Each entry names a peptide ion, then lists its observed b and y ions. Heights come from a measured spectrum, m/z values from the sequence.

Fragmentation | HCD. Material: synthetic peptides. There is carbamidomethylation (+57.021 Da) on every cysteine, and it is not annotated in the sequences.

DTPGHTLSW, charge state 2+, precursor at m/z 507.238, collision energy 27
```text
205.0972 ... 36 = y1
217.0819 ... 33 = b2
292.1292 ... 40 = y2
399.2007 ... 100 = y7 2+
405.2133 ... 1 = y3
449.7245 ... 1 = y8 2+
508.2150 ... 2 = b5
609.2627 ... 3 = b6
643.3198 ... 3 = y5
700.3413 ... 4 = y6
722.3468 ... 8 = b7
797.3940 ... 93 = y7
809.3788 ... 13 = b8
```

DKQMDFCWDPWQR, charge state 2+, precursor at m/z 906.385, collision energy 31
```text
175.1190 ... 11 = y1
244.1292 ... 13 = b2
303.1775 ... 4 = y2
372.1878 ... 16 = b3
503.2282 ... 7 = b4
586.3096 ... 100 = y4
618.2552 ... 9 = b5
701.3365 ... 10 = y5
765.3236 ... 4 = b6
848.8716 ... 4 = y12 2+
887.4158 ... 13 = y6
1047.4465 ... 15 = y7
1111.4336 ... 5 = b8
1194.5149 ... 16 = y8
1226.4604 ... 14 = b9
1309.5419 ... 17 = y9
1440.5824 ... 19 = y10
1568.6410 ... 4 = y11
```

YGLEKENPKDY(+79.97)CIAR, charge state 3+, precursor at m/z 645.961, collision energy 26
```text
175.1190 ... 19 = y1
221.0921 ... 50 = b2
246.1561 ... 4 = y2
334.1761 ... 22 = b3
439.1673 ... 4 = y6 2+
463.2187 ... 22 = b4
503.2148 ... 4 = y7 2+
530.2771 ... 6 = b9 2+
551.7412 ... 83 = y8 2+
587.7906 ... 24 = b10 2+
608.7626 ... 35 = y9 2+
673.2839 ... 26 = y10 2+
720.3563 ... 13 = b6
737.3314 ... 96 = y11 2+
762.3004 ... 20 = y5
801.8527 ... 100 = y12 2+
834.3992 ... 26 = b7
845.8628 ... 4 = b13 2+
858.3948 ... 65 = y13 2+
877.3274 ... 48 = y6
881.3813 ... 15 = b14 2+
886.9055 ... 100 = y14 2+
1102.4751 ... 6 = y8
```

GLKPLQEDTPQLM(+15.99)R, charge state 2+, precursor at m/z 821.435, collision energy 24
```text
660.3497 ... 9 = y5
672.3348 ... 55 = y11 2+
736.3823 ... 36 = y12 2+
761.3975 ... 18 = y6
881.4727 ... 9 = b8
1005.4670 ... 18 = y8
1133.5255 ... 9 = y9
1343.6624 ... 100 = y11
```

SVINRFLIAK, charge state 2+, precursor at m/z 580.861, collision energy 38
```text
147.1128 ... 100 = y1
187.1077 ... 24 = b2
218.1499 ... 50 = y2
331.2340 ... 10 = y3
537.3452 ... 10 = y9 2+
570.3358 ... 37 = b5
717.4042 ... 38 = b6
830.4883 ... 89 = b7
861.5305 ... 21 = y7
943.5724 ... 47 = b8
974.6146 ... 44 = y8
1014.6095 ... 13 = b9
```

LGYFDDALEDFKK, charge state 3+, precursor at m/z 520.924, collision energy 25
```text
147.1128 ... 5 = y1
171.1128 ... 25 = b2
211.6417 ... 1 = y3 2+
275.2078 ... 3 = y2
333.6765 ... 2 = y5 2+
334.1761 ... 6 = b3
390.2185 ... 5 = y6 2+
422.2762 ... 5 = y3
425.7371 ... 5 = y7 2+
483.2505 ... 5 = y8 2+
537.3031 ... 8 = y4
540.7640 ... 14 = y9 2+
596.2715 ... 1 = b5
614.2982 ... 50 = y10 2+
666.3457 ... 14 = y5
695.8299 ... 50 = y11 2+
711.2985 ... 3 = b6
724.3406 ... 100 = y12 2+
779.4298 ... 7 = y6
782.3356 ... 4 = b7
850.4669 ... 3 = y7
965.4938 ... 3 = y8
1080.5208 ... 7 = y9
1227.5892 ... 3 = y10
```

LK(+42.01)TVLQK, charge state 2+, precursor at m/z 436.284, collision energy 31
```text
147.1128 ... 100 = y1
244.1656 ... 2 = y4 2+
275.1714 ... 30 = y2
284.1969 ... 65 = b2
385.2445 ... 24 = b3
388.2554 ... 50 = y3
484.3130 ... 12 = b4
487.3239 ... 18 = y4
588.3715 ... 86 = y5
597.3970 ... 3 = b5
725.4556 ... 7 = b6
758.4771 ... 44 = y6
```

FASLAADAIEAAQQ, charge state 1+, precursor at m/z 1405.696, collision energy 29
```text
147.0764 ... 6 = y1
219.1128 ... 4 = b2
275.1350 ... 23 = y2
306.1448 ... 8 = b3
346.1721 ... 14 = y3
417.2092 ... 13 = y4
419.2289 ... 8 = b4
490.2660 ... 32 = b5
546.2518 ... 16 = y5
561.3031 ... 32 = b6
659.3359 ... 17 = y6
676.3301 ... 65 = b7
730.3730 ... 7 = y7
747.3672 ... 100 = b8
845.4000 ... 3 = y8
860.4512 ... 56 = b9
916.4371 ... 3 = y9
987.4742 ... 2 = y10
989.4938 ... 43 = b10
1060.5310 ... 39 = b11
1131.5681 ... 18 = b12
1259.6266 ... 5 = b13
```